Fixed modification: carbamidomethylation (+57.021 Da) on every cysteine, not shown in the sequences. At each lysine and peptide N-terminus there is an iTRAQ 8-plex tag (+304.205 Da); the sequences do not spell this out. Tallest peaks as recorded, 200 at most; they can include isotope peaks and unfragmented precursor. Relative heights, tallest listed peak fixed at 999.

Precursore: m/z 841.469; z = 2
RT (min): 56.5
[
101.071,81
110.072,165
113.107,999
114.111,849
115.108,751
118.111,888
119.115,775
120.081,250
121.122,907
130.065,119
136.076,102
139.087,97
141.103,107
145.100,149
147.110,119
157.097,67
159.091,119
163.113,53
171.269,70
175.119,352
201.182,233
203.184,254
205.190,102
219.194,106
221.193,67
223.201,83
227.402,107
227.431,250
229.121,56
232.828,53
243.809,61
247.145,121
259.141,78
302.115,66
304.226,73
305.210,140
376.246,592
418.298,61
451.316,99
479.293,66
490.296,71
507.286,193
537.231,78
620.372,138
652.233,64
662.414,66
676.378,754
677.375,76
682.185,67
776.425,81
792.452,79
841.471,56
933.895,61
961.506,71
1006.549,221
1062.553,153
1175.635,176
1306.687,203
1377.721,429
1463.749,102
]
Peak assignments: tag reporter at 113.107, tag reporter at 114.111, tag reporter at 115.108, tag reporter at 118.111, tag reporter at 119.115, tag reporter at 121.122, imm(W) at 159.091, y(1) at 175.119, y(2)-NH3 at 259.141, intact tag at 305.210, b(1) at 376.246, a(2) at 479.293, y(4) at 490.296, b(2) at 507.286, b(3) at 620.372, y(5) at 676.378, b(5) at 792.452, y(8) at 961.506, b(7) at 1006.549, y(9) at 1062.553, y(10) at 1175.635, y(11) at 1306.687
Best match: AMLTAVDWTLTR (confident, 99%)
Modified residues: only the fixed ones; Molecular formula: C68[13C]7H124N19[15N]O21S; Theoretical neutral mass: 1680.9176 Da; Cleavages seen: 8 of 11

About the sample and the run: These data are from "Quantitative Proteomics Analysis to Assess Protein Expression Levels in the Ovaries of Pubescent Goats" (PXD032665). Source species: Capra hircus. Ovarian proteins extracted, trypsin digested, iTRAQ labelled and pooled; Easy-nLC 1200 C18 nano-LC (60 min gradient) coupled to Orbitrap Exploris 480, nano-ESI positive, data-dependent acquisition with HCD. Recorded for this sample: strain: Anhui white goat; material: ovary; itraq mix: prepubertal and pubertal ovaries. Cleaved with trypsin.